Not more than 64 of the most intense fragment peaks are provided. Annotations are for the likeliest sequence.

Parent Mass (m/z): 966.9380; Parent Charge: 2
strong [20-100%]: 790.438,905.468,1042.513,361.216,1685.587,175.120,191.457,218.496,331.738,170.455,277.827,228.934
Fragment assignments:
* 175.12 = y1 +R
* 361.22 = y3 +SV
* 790.44 = y8
* 905.47 = y9 +D
* 1042.51 = y10 +H
Top hit: FDSSTSEHHDVGATTSVR [90%]
Calculated monoisotopic mass: 1931.8609 Da
Matched intensity: 48%
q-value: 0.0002
Taxon: Leishmania tarentolae

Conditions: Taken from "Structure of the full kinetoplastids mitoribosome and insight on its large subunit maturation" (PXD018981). The study covers Leishmania tarentolae and Trypanosoma cruzi cruzi. Cleaved with trypsin. Instrument used: Q Exactive. Fragmentation used: HCD.